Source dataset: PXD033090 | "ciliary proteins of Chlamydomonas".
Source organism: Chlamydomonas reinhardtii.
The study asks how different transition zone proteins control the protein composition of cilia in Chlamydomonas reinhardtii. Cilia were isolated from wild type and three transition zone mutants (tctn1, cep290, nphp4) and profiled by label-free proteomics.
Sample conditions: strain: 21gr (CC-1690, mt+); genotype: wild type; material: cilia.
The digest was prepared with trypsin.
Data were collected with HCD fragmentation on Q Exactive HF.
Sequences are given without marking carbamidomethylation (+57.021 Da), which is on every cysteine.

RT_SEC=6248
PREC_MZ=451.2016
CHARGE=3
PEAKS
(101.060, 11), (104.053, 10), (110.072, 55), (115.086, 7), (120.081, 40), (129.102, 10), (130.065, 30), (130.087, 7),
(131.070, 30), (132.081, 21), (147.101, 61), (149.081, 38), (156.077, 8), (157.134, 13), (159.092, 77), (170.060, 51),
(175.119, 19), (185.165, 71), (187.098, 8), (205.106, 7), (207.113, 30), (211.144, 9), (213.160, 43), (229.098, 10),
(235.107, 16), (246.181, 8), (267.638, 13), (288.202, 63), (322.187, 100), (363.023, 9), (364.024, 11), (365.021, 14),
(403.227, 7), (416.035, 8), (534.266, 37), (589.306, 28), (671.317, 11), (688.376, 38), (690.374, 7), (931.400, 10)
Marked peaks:
y1+ +R	175.119
y2+ +F	322.187
y4+ +PD	534.266
y4++	267.638
y5+ +H	671.317
y7+ +ME	931.400
imm(M)	104.053
imm(H)	110.072
imm(F)	120.081
imm(W)	159.092
Suggested sequence: WSFMEHPDFR
P(correct): 0.99
Chemical formula: C63H82N16O16S
Calculated monoisotopic mass: 1350.5815 Da
Precursor mass error: +1.1 ppm
Species: Chlamydomonas reinhardtii
Cleavage: one end was not made by the enzyme